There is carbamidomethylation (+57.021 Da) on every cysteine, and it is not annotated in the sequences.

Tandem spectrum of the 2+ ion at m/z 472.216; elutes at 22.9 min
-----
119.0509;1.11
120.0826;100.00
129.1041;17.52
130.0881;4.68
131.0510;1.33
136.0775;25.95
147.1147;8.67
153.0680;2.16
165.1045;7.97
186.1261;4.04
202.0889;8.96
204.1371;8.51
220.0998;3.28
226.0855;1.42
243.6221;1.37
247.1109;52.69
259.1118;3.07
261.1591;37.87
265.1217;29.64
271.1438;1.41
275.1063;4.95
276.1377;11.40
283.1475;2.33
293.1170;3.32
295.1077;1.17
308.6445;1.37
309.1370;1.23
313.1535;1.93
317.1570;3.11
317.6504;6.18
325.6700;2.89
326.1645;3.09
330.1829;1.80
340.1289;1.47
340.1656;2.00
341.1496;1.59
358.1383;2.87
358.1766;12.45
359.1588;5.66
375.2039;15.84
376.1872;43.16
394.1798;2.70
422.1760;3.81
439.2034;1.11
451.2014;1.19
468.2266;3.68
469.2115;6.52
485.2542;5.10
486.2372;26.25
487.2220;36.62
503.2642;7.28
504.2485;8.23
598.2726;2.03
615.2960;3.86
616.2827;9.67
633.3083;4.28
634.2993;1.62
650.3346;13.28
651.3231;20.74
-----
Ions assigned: 120.0826 [F immonium], 129.1041 [y(1)-H2O], 130.0881 [y(1)-NH3], 136.0775 [Y immonium], 147.1147 [y(1)], 186.1261 [y(2)-H2O], 204.1371 [y(2)], 261.1591 [y(3)], 265.1217 [a(2)], 275.1063 [b(2)-H2O], 276.1377 [internal FQ], 293.1170 [b(2)], 317.6504 [y(6)-NH3++], 326.1645 [y(6)++], 358.1383 [internal QN[+0.9840]GG], 358.1766 [y(4)-H2O], 359.1588 [y(4)-NH3], 376.1872 [y(4)], 422.1760 [b(3)-H2O], 439.2034 [internal YFQ], 487.2220 [y(5)-NH3], 504.2485 [y(5)], 651.3231 [y(6)]
Possible sequences: {"EYFQN[+0.9840]GGK": "more likely than not, 80%", "EYFQNGGK with an M+1 precursor": "less likely, 15%"}
The extra dalton could be deamidation or an isotope peak.
From protein: S-adenosylmethionine sensor upstream of mTORC1 (SAMTOR, Q1RMZ1)

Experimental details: Species sampled: Homo sapiens. Enzymatic digestion was performed using trypsin. Tandem mass spectra were obtained by HCD.